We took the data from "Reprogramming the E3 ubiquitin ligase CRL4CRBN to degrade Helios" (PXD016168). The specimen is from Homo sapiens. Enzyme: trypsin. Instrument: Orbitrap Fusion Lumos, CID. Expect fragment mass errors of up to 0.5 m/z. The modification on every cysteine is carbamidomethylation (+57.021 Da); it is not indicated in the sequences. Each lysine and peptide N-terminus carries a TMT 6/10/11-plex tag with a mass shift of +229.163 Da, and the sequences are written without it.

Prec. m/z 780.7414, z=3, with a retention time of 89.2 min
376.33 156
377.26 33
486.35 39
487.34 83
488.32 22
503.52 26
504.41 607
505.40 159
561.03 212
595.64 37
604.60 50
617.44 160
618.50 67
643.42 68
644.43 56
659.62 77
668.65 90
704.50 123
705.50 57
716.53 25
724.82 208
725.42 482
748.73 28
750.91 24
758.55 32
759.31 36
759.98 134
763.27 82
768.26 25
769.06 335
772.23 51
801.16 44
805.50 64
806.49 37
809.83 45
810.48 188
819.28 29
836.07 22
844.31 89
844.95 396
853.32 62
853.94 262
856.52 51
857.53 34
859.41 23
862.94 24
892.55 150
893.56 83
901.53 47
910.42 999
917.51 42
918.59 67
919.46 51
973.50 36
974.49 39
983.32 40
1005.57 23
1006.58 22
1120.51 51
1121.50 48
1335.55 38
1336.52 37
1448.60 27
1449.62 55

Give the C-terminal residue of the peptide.
Lysine [K].

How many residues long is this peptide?
16 residues long.

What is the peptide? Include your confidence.
QEDQENFSQISTSIQK
ID confidence: confident, 99%

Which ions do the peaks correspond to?
376.33 [y1] | 377.26 [y1 isotope] | 486.35 [y2-H2O] | 487.34 [b2] | 488.32 [b2 isotope] | 504.41 [y2] | 505.40 [y2 isotope] | 561.03 [b7++] | 617.44 [y3] | 618.50 [y3 isotope] | 668.65 [b9++] | 704.50 [y4] | 705.50 [y4 isotope] | 724.82 [b10++] | 805.50 [y5] | 806.49 [y5 isotope] | 859.41 [b5] | 892.55 [y6] | 893.56 [y6 isotope] | 910.42 [b14-H2O++] | 973.50 [b6] | 1005.57 [y7] | 1120.51 [b7] | 1335.55 [b9] | 1336.52 [b9 isotope] | 1448.60 [b10]